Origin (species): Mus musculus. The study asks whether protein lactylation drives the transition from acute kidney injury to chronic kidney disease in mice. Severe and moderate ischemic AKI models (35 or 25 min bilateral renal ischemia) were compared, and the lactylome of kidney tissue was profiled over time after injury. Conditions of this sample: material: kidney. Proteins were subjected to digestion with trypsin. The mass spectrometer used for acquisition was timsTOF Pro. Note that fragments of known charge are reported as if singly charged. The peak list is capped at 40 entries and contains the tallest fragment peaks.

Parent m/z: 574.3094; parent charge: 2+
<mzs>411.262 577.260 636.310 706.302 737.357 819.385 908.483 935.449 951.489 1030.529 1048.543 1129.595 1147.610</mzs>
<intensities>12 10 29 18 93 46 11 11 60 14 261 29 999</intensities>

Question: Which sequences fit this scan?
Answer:
  VPK[+86.0368]TAENFR, probability 90%

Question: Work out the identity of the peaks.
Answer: 411.262 (b3+); 636.310 (y5+); 737.357 (y6+); 951.489 (y7+); 1030.529 (y8-H2O+); 1048.543 (y8+); 1147.610 (p+)

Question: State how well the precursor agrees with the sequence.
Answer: The deviation from the calculated m/z of 574.3089 is +0.8 ppm.

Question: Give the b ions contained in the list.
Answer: b3.

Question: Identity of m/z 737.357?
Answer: The ion at m/z 737.357 is y6+, corresponding to the last 6 residues (TAENFR), charge 1+.